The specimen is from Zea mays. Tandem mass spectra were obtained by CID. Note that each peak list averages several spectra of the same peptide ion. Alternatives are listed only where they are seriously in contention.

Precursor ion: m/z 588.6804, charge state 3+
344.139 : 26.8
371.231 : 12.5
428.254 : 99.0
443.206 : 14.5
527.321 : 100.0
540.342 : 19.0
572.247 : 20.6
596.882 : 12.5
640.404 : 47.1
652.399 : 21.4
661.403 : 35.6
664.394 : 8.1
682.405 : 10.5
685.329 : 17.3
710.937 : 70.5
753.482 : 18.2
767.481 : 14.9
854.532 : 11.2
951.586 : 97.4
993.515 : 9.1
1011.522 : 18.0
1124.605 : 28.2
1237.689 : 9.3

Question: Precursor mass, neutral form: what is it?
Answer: 1763.019 Da. Working: subtract the proton mass 1.00728 from the m/z, then multiply by 3.

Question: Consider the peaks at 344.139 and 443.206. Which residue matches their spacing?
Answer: The residue mass of valine (V) is 99.068, which matches the gap of 99.067.

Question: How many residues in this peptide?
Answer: The peptide is 16 residues long.

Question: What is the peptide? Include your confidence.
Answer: DDIVELKPTLLVGVPR
Certainty: secure, 99%

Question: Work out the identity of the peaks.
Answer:
344.139  b3
371.231  y3
428.254  y4
443.206  b4
527.321  y5
540.342  y10^2+
572.247  b5
596.882  y11^2+
640.404  y6
652.399  y12-H2O^2+
661.403  y12^2+
685.329  b6
710.937  y13^2+
753.482  y7
767.481  y14^2+
854.532  y8
951.586  y9
993.515  b9-H2O
1011.522  b9
1124.605  b10
1237.689  b11

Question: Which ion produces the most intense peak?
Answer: m/z: 527.321 | Ion: y5 | Description: the last 5 residues (VGVPR), charge 1+

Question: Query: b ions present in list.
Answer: b3, b4, b5, b6, b9, b10 and b11.